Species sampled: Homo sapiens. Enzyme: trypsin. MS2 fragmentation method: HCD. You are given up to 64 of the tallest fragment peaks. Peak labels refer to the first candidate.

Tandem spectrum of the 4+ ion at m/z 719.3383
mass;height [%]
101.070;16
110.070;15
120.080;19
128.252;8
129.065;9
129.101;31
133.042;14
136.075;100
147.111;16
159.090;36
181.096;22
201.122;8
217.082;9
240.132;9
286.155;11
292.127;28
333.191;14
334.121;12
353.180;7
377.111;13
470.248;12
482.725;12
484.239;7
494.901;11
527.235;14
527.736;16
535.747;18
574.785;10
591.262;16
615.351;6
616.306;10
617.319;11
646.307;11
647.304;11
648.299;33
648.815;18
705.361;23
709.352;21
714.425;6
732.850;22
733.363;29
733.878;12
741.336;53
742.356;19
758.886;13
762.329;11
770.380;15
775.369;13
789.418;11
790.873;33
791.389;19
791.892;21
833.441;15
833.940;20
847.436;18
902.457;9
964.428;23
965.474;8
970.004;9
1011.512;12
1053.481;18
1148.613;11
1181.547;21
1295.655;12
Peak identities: 147.111: y1; 333.191: y2; 470.248: y3; 964.428: y8; 482.725: y8++; 574.785: y10++; 648.299: y11++; 741.336: y12++; 790.873: y13++; 292.127: b2; 646.307: b5; 775.369: b6; 527.235: b8++; 591.262: b9++; 129.101: y1-H2O; 902.457: y15-H2O++; 286.155: int. VW; 334.121: int. WM(ox); 484.239: int. KPEE; 101.070: Imm-Q; 110.070: Imm-H; 136.075: Imm-Y; 159.090: Imm-W; 527.736: b8++ iso1
Assignment: YQKPEEYDQLVWM(ox)AIGHQGDHWK
Conf.: 99%
Modifications: oxidation on M13
Molecular formula: C131H184N34O38S
Monoisotopic mass: 2873.3231 Da
Matched intensity: 49%
Protein's organism: Homo sapiens
Precursor neutral mass: 2873.324 Da